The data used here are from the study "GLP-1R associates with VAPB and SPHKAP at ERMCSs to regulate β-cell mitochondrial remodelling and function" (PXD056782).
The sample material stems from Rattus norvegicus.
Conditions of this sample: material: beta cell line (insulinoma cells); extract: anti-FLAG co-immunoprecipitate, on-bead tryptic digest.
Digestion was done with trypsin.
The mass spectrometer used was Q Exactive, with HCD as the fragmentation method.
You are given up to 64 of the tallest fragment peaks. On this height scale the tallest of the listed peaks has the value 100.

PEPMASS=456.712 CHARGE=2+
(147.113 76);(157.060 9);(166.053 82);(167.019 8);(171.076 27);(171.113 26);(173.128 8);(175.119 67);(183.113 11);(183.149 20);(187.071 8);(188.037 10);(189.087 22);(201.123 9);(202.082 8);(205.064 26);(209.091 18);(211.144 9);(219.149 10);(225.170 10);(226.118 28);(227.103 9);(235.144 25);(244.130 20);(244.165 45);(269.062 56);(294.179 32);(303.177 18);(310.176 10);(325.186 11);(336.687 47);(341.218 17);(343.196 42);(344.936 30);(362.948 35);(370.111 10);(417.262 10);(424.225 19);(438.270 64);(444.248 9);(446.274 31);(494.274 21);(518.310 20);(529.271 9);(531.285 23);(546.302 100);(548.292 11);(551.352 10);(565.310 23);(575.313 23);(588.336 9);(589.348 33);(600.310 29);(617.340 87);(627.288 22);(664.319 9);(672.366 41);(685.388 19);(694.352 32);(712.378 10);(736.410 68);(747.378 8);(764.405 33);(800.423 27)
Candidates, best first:
1. DKVSLTCM[Oxidation] - very high, 98%
Modified residues: oxidation on M8
Elemental formula: C36H65N9O14S2
Calculated mass: 911.4092 Da
Share of listed intensity explained: 17%
Backbone bonds with an ion: 5 of 7
Measured neutral mass: 911.409 Da
Specificity: one end was not made by the enzyme
Residues whose order the peaks leave open: D1-K2, S4-L5
Peak annotations:
166.053,y1
205.064,y2-CH4SO
226.118,b2-H2O
227.103,b2-NH3
244.130,b2
269.062,y2
325.186,b3-H2O
343.196,b3
370.111,y3
747.378,b7